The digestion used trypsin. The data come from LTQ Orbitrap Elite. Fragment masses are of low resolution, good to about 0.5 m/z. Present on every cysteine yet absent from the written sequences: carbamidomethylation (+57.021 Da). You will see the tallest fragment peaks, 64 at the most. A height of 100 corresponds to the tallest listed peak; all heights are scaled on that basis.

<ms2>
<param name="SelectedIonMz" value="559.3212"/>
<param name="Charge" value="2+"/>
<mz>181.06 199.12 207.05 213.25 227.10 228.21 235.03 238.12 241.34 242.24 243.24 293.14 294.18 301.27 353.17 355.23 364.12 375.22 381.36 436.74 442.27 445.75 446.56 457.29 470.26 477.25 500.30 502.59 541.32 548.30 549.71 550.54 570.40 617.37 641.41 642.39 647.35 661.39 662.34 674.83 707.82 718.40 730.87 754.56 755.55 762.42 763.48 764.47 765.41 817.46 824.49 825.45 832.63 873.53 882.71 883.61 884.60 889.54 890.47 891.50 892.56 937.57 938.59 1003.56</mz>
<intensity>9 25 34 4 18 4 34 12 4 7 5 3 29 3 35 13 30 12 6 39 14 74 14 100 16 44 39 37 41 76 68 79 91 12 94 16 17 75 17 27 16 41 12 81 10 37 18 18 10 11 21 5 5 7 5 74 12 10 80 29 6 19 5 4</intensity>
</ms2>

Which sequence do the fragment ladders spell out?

With m/z 559.3212 and charge 2+, the precursor has a neutral mass of 1116.628 Da.

Beginning at water plus a proton (19.018), read the y ions from the C-terminus:
y? 181.06: +162.04 = an unassigned stretch
y? 294.18: +113.12 = L/I
y? 457.29: +163.11 = Y
y? 570.40: +113.11 = L/I
y? 641.41: +71.01 = A
y? 754.56: +113.15 = L/I
y? 883.61: +129.05 = E
Taking the last y ion from MH+ leaves 234.03 = a gap that may be A + Y, or F + S, or H + P, or M(+15.99) + S (this step gives no order)

b ions read from the N-terminal end; the starting point is a proton (1.007):
b2 235.03: +234.02 = a gap that may be A + Y, or F + S, or H + P, or M(+15.99) + S (this step gives no order)
b3 364.12: +129.09 = E
b4 477.25: +113.13 = L/I
b5 548.30: +71.05 = A
b6 661.39: +113.09 = L/I
b7 824.49: +163.10 = Y
b8 937.57: +113.08 = L/I
Interval from the last b ion to the full peptide (MH+ less H2O): 162.05 = an unassigned stretch

These steps get as far as [234.02]ELALYL[162.04], leaving the gaps open. Each L may be isoleucine.

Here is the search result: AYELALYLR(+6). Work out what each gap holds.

Gap 234.02 -> AY (234.100)
Gap 162.04 -> R(+6) (162.121)
Calculated mass 1116.627 Da; observed 1116.628 Da.

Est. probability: 99%
Ions assigned: 181.06: y1, 207.05: a2, 235.03: b2, 294.18: y2, 364.12: b3, 442.27: y7²⁺, 457.29: y3, 477.25: b4, 548.30: b5, 550.54: p-H2O²⁺, 570.40: y4, 641.41: y5, 642.39: y5 isotope, 661.39: b6, 662.34: b6 isotope, 754.56: y6, 755.55: y6 isotope, 824.49: b7, 825.45: b7 isotope, 883.61: y7, 884.60: y7 isotope, 937.57: b8, 938.59: b8 isotope